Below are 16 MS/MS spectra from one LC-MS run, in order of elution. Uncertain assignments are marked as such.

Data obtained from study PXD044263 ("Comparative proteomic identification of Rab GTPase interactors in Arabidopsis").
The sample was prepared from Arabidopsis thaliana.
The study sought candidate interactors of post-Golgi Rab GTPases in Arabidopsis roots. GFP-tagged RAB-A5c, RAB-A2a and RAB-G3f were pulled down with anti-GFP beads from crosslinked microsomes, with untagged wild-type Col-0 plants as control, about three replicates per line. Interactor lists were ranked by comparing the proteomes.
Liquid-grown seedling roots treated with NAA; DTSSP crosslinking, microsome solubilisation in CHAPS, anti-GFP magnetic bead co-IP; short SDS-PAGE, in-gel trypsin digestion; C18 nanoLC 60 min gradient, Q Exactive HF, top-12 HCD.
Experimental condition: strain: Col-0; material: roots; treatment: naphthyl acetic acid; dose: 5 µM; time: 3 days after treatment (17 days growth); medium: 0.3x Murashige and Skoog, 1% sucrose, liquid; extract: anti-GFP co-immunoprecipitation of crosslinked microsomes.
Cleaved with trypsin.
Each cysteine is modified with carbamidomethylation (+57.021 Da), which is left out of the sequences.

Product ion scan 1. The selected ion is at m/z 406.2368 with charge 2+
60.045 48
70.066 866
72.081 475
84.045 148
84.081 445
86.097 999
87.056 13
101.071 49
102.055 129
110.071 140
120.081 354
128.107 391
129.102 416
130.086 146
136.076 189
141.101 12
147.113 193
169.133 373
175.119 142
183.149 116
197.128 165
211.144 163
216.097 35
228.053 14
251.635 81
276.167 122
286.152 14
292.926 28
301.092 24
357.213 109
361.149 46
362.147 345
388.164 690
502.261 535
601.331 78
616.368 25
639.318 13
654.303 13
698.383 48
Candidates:
* LPVPETR [medium]
Precursor neutral mass: 810.459 Da
Fragment assignments:
- immonium P, 70.066
- immonium V, 72.081
- immonium E-18, 84.045
- immonium L/I, 86.097
- immonium E, 102.055
- int. PV-28, 169.133
- y1, 175.119
- a2, 183.149
- int. PV, 197.128
- b2, 211.144
- y4(2+), 251.635
- y2, 276.167
- y4, 502.261
- y5, 601.331
- y6, 698.383

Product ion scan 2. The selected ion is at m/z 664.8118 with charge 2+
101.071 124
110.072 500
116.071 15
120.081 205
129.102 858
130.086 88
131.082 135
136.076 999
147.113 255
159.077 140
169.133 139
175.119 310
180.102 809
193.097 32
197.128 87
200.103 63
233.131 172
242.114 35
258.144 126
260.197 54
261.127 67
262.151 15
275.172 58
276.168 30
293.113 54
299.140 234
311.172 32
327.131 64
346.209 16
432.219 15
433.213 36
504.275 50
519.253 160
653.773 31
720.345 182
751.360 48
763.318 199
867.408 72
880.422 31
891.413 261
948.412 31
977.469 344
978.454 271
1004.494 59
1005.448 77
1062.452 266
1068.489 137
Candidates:
* LM[Oxidation]NSFSESAAQK [high]
Precursor neutral mass: 1327.609 Da
Fragment assignments:
- immonium Q, 101.071
- immonium F, 120.081
- y1-18, 129.102
- y1-17, 130.086
- y1, 147.113
- b2-64, 197.128
- a2, 233.131
- y2-17, 258.144
- b2, 261.127
- y2, 275.172
- b3-64, 311.172
- y3, 346.209
- y5, 504.275
- y7, 720.345
- y8, 867.408
- y10, 1068.489

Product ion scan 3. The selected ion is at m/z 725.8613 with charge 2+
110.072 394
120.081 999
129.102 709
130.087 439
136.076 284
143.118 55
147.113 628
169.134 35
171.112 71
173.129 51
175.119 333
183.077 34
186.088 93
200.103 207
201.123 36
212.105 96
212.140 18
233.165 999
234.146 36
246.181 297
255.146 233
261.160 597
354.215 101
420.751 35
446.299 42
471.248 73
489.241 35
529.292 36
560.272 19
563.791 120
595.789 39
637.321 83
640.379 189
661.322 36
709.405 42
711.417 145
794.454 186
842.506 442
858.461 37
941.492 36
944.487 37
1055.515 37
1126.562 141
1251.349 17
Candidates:
* LFANM[Oxidation]M[Oxidation]AGHSLVK [high]
Precursor neutral mass: 1449.708 Da
Fragment assignments:
- immonium H, 110.072
- immonium F, 120.081
- y1-18, 129.102
- y1-17, 130.087
- y1, 147.113
- int. SL-28, 173.129
- int. AN, 186.088
- int. SL, 201.123
- a2, 233.165
- y2, 246.181
- b2, 261.160
- y4, 446.299
- y10(2+), 560.272
- y11-64(2+), 563.791
- y11(2+), 595.789
- y6, 640.379
- y7, 711.417
- y8-64, 794.454
- y8, 858.461
- y9-64, 941.492

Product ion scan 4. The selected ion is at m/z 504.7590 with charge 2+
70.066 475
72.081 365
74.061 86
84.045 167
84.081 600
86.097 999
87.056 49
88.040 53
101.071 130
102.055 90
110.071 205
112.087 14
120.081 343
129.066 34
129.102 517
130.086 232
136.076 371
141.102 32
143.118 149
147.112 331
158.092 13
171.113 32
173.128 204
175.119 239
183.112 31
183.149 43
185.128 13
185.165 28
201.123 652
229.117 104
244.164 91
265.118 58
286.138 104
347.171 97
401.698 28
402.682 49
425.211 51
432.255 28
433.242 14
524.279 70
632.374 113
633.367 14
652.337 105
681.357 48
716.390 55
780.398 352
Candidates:
* DLGAQVSYR [high]
Precursor neutral mass: 1007.503 Da
Fragment assignments:
- immonium V, 72.081
- immonium Q-17, 84.045
- immonium L/I, 86.097
- a1, 88.040
- immonium Q, 101.071
- immonium R-17, 112.087
- int. GA, 129.066
- immonium Y, 136.076
- int. LG-28, 143.118
- y1-17, 158.092
- int. LG, 171.113
- y1, 175.119
- a2, 201.123
- b2, 229.117
- b3, 286.138
- y3, 425.211
- y4, 524.279
- y5, 652.337
- y7, 780.398

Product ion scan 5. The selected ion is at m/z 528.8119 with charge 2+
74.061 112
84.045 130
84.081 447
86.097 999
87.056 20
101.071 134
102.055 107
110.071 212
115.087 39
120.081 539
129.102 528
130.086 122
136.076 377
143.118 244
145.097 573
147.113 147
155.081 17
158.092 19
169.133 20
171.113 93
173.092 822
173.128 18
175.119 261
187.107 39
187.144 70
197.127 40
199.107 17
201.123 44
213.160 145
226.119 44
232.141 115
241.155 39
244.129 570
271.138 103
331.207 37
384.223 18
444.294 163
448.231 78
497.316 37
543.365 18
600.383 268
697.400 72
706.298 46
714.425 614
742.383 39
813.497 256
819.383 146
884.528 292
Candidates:
* TAAVNGVLVGR [high]
Precursor neutral mass: 1055.609 Da
Fragment assignments:
- a1, 74.061
- immonium L/I, 86.097
- immonium N, 87.056
- int. AV-28, 143.118
- a2, 145.097
- b2-18, 155.081
- y1-17, 158.092
- int. AV, 171.113
- b2, 173.092
- y1, 175.119
- int. VL, 213.160
- b3-18, 226.119
- y2, 232.141
- b3, 244.129
- int. VNG, 271.138
- y3, 331.207
- int. NGVL, 384.223
- y4, 444.294
- y5, 543.365
- y6, 600.383
- y7-17, 697.400
- y7, 714.425
- y8, 813.497
- y9, 884.528

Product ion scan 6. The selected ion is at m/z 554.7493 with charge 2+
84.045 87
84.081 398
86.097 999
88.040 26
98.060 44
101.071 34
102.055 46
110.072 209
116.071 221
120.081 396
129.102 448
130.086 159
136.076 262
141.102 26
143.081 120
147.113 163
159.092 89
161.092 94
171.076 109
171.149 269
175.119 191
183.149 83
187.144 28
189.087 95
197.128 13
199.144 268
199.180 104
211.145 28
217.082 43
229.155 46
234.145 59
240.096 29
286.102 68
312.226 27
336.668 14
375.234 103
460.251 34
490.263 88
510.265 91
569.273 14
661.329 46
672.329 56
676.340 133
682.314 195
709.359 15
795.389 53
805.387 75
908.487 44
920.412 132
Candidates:
* STDEWDLSR [high]
Precursor neutral mass: 1107.484 Da
Fragment assignments:
- immonium E-18, 84.045
- immonium L/I, 86.097
- immonium D, 88.040
- immonium E, 102.055
- immonium W, 159.092
- a2, 161.092
- b2-18, 171.076
- y1, 175.119
- b2, 189.087
- b3-18, 286.102
- y3, 375.234
- y4, 490.263
- y5, 676.340
- y6, 805.387
- y7, 920.412

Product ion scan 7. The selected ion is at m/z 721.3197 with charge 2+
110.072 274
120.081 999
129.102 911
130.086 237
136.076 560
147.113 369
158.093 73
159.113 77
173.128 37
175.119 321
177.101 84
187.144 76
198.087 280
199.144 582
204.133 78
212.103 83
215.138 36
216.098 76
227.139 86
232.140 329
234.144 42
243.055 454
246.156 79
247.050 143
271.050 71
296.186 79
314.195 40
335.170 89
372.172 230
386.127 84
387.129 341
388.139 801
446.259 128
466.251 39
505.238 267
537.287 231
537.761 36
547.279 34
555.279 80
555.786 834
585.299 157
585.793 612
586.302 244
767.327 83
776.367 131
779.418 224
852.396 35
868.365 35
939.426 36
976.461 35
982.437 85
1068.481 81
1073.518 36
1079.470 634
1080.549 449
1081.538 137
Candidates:
* ASGFPNTFDSADGR [high]
Precursor neutral mass: 1440.625 Da
Fragment assignments:
- immonium F, 120.081
- y1-17, 158.093
- y1, 175.119
- b3-18, 198.087
- b3, 216.098
- y2, 232.140
- y5, 505.238
- y7, 767.327
- y8, 868.365
- y9, 982.437
- y10, 1079.470

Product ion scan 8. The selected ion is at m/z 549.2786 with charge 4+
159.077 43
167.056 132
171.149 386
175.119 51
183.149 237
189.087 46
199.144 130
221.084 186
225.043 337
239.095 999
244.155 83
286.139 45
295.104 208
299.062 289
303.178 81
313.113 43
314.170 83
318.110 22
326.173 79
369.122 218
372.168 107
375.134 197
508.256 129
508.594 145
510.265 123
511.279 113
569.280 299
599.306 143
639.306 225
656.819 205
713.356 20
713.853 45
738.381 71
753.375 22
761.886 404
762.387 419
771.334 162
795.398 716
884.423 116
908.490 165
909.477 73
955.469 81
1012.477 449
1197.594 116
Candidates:
* VVDAMGVPIDGKGALSDHEQR [high]
Precursor neutral mass: 2193.085 Da
Fragment assignments:
- a2, 171.149
- y1, 175.119
- b2, 199.144
- int. VDA, 286.139
- y2, 303.178
- b3, 314.170
- int. DAM, 318.110
- int. PID, 326.173
- int. DAMG, 375.134
- y14(3+), 508.256
- y14(3+) 13C, 508.594
- y4, 569.280
- y11(2+), 599.306
- y12(2+), 656.819
- y13(2+), 713.356
- y14-17(2+), 753.375
- y14(2+), 761.886
- y14(2+) 13C, 762.387
- y6, 771.334
- y7, 884.423
- y8, 955.469
- y9, 1012.477
- y11, 1197.594

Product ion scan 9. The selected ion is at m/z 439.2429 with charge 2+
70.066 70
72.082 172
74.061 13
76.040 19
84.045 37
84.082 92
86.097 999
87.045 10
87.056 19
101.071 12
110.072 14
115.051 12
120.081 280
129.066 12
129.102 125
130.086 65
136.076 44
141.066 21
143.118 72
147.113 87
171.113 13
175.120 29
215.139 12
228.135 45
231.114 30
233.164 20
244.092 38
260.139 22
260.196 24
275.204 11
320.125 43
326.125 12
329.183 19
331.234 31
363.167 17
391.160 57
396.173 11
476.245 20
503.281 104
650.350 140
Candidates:
* GGLFGDAIK [high]
Precursor neutral mass: 876.471 Da
Fragment assignments:
- immonium K-17, 84.082
- immonium L/I, 86.097
- a2, 87.056
- b2, 115.051
- immonium F, 120.081
- y1-18, 129.102
- y1-17, 130.086
- int. GL-28, 143.118
- y1, 147.113
- int. GL, 171.113
- b3, 228.135
- int. GDA, 244.092
- y2, 260.196
- int. FGD, 320.125
- y3, 331.234
- int. FGDA, 391.160
- y5, 503.281
- y6, 650.350

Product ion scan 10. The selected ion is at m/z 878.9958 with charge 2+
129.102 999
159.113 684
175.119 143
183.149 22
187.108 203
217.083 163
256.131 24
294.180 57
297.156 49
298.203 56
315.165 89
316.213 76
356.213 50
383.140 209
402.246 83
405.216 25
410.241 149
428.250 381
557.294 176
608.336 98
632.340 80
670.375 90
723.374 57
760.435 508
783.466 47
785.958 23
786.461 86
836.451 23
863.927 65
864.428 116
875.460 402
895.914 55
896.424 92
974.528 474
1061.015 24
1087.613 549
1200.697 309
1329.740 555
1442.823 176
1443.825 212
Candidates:
* GEKIELLVDKTENLR [high]
Precursor neutral mass: 1755.977 Da
Fragment assignments:
- y1, 175.119
- b3-18, 297.156
- b3, 315.165
- y3, 402.246
- b4-18, 410.241
- b4, 428.250
- b5, 557.294
- y5, 632.340
- b6, 670.375
- y6, 760.435
- b7, 783.466
- y13(2+), 785.958
- y7, 875.460
- y8, 974.528
- y9, 1087.613
- y10, 1200.697
- y11, 1329.740
- y12, 1442.823
- y12 13C, 1443.825

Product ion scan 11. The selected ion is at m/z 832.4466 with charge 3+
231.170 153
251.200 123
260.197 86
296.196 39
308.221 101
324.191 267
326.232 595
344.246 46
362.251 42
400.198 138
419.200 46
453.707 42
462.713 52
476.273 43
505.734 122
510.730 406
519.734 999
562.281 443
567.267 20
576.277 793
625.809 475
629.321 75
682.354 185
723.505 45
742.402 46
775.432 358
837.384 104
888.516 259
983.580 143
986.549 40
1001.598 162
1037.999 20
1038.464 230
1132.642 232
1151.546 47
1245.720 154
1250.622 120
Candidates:
* ELRDHADSNIVIMLIGNKTDLK [high]
Precursor neutral mass: 2494.318 Da
Fragment assignments:
- y2, 260.197
- b7(2+), 419.200
- b8-18(2+), 453.707
- b8(2+), 462.713
- y4, 476.273
- b9-18(2+), 510.730
- b9(2+), 519.734
- b10-18(2+), 567.267
- b10(2+), 576.277
- b11(2+), 625.809
- b12(2+), 682.354
- y7, 775.432
- b7, 837.384
- y8, 888.516
- y9-18, 983.580
- y9, 1001.598
- b9, 1038.464
- y10, 1132.642
- b10, 1151.546
- y11, 1245.720
- b11, 1250.622

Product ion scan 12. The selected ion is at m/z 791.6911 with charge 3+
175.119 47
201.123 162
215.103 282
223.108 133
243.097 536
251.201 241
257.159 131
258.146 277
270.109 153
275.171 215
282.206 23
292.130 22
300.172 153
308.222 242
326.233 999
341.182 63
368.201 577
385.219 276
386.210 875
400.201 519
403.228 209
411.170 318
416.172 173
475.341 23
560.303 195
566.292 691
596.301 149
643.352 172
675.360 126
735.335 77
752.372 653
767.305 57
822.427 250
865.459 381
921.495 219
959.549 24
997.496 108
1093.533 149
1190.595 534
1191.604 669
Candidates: unknown
Precursor neutral mass: 2372.051 Da

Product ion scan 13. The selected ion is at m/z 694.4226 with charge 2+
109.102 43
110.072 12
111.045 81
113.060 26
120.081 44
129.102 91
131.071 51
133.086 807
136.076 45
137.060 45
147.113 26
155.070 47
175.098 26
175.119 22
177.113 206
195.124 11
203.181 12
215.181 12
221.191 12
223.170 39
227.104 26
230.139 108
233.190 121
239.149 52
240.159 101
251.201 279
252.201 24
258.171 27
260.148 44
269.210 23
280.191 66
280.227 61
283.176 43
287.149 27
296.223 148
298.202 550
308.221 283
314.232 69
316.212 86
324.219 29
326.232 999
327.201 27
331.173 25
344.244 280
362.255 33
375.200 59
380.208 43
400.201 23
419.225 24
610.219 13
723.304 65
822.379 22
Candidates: no peptide assigned
Precursor neutral mass: 1386.831 Da

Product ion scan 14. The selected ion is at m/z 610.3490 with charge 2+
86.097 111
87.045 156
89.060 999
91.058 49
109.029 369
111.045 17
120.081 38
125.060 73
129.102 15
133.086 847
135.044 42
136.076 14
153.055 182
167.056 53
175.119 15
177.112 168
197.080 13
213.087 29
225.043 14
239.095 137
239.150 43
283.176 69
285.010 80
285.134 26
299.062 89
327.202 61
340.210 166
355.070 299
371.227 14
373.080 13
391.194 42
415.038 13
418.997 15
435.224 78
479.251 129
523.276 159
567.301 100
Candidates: no peptide assigned
Precursor neutral mass: 1218.683 Da

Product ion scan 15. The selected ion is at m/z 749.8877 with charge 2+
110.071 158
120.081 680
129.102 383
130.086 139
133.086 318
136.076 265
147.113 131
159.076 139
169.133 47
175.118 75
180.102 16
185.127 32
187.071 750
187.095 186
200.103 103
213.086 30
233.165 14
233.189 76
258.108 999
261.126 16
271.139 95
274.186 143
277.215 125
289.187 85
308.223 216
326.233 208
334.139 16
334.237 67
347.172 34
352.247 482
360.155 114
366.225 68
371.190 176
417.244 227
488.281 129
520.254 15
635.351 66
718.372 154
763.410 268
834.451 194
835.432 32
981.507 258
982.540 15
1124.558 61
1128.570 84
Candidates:
* DAALFFAGAFAGAAAK [high]
Precursor neutral mass: 1497.761 Da
Fragment assignments:
- immonium F, 120.081
- y1-18, 129.102
- y1-17, 130.086
- y1, 147.113
- a2, 159.076
- int. AL, 185.127
- b2, 187.071
- int. AGA, 200.103
- b3, 258.108
- int. AGAA, 271.139
- y3, 289.187
- int. FAGA, 347.172
- b4, 371.190
- y5, 417.244
- y6, 488.281
- y7, 635.351
- y9, 763.410
- y10, 834.451
- y11, 981.507
- y12, 1128.570

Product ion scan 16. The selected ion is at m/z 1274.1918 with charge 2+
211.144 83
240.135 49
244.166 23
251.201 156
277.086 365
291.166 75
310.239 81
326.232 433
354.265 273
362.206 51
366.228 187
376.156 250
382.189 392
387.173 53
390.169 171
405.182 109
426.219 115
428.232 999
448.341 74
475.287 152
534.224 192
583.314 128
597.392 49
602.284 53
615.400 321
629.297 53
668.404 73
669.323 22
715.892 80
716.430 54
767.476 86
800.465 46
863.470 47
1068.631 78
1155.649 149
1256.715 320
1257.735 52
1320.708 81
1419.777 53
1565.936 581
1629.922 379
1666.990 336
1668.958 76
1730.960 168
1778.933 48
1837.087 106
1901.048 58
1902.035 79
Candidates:
* GTVM[Oxidation]ELGITPIVTSGLVM[Oxidation]QLLAGSK [high]
Precursor neutral mass: 2546.369 Da
Fragment assignments:
- b3-18, 240.135
- y3, 291.166
- y4, 362.206
- int. VM[Oxidation]E, 376.156
- b4-18, 387.173
- int. M[Oxidation]EL, 390.169
- b4, 405.182
- y5, 475.287
- b5, 534.224
- b6-18, 629.297
- y7, 716.430
- y8, 863.470
- y13-64, 1256.715
- y13, 1320.708
- y14, 1419.777
- y16, 1629.922
- y17, 1730.960
- y19-64, 1837.087
- y19, 1901.048
- y19 13C, 1902.035